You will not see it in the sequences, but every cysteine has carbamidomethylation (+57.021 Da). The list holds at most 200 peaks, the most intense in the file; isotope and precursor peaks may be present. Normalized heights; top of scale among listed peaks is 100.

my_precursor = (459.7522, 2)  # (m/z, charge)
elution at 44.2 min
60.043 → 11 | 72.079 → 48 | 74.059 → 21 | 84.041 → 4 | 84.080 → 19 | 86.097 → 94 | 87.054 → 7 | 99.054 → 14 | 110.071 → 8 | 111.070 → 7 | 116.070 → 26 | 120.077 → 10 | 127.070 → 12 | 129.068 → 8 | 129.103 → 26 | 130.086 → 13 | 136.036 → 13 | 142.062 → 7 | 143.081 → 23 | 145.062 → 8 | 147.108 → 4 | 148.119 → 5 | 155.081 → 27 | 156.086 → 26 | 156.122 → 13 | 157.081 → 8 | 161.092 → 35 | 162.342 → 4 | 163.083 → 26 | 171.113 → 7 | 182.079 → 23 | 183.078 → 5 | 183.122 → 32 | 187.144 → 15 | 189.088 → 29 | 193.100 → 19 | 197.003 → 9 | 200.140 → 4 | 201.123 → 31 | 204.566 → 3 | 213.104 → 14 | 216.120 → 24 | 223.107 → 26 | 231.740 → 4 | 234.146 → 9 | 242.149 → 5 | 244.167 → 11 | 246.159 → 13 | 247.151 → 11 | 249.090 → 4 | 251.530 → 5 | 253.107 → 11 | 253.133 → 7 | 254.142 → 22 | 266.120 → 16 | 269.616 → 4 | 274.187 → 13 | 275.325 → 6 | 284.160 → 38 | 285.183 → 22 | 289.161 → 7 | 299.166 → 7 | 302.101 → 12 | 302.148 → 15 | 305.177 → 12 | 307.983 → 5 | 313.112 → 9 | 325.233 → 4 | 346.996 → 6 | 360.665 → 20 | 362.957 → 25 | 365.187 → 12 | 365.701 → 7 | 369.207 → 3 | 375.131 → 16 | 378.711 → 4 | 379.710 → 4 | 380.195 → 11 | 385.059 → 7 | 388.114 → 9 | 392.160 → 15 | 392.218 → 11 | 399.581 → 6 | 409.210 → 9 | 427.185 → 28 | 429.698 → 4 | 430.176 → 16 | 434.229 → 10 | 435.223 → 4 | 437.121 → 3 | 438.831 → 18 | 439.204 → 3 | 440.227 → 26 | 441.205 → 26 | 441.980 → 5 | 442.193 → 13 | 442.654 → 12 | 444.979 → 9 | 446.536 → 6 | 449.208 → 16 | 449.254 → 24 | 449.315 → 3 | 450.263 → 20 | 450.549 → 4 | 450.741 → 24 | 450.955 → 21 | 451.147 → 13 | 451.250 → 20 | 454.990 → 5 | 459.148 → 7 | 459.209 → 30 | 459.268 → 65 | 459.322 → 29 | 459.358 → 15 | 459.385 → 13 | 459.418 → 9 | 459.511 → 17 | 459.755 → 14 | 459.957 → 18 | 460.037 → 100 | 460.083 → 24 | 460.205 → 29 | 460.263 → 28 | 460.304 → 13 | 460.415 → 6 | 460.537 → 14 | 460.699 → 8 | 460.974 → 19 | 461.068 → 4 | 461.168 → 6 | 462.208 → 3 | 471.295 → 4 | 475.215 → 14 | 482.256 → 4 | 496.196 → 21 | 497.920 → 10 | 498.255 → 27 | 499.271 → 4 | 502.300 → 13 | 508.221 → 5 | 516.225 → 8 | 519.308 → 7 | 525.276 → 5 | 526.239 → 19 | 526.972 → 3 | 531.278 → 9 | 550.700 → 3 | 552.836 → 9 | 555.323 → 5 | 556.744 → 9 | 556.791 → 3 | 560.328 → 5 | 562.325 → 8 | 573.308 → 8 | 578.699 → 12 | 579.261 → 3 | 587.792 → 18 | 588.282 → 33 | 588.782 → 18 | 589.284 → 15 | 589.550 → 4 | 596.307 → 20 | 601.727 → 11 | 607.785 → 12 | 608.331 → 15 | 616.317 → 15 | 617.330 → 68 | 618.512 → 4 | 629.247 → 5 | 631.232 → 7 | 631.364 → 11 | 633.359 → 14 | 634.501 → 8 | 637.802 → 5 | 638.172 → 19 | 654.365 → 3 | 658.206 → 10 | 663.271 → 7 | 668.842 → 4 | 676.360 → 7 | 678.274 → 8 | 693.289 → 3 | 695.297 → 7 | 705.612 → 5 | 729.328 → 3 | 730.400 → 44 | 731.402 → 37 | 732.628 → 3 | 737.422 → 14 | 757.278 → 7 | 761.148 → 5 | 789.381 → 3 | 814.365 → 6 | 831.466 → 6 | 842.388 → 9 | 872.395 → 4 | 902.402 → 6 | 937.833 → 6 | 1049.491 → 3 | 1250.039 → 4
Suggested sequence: STLDDIVR
P(correct): 95%
Runners-up: none found
PTMs: none | Formula: C38H67N11O15 | Backbone bonds with an ion: 5 of 7 | Measured neutral mass: 917.490 Da | Residues the ladder does not order: D5-I6, V7-R8
Peak identities: 86.097 imm L/I, 617.330 y5, 72.079 imm V, 730.400 y6, 284.160 b3-H2O, 731.402 y6+i, 161.092 a2, 189.088 b2, 450.741 parent-H2O(2+), 274.187 y2, 502.300 y4, 831.466 y7

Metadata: Sampled organism(s): Haloferax mediterranei ATCC 33500. The sample: strain: R-4 (ATCC 33500); material: membrane fraction (detergent micelles); genotype: wild type; treatment: anaerobic with 50 mM nitrate (denitrifying); time: 6 days anaerobic incubation; medium: 20% salt water with 0.5% yeast extract; extract: Triton X-100 solubilised membrane proteins; method: reversed-phase peptide LC, positive ESI QTOF, Auto MS/MS. enzyme=trypsin. Fragmentation was carried out by CID.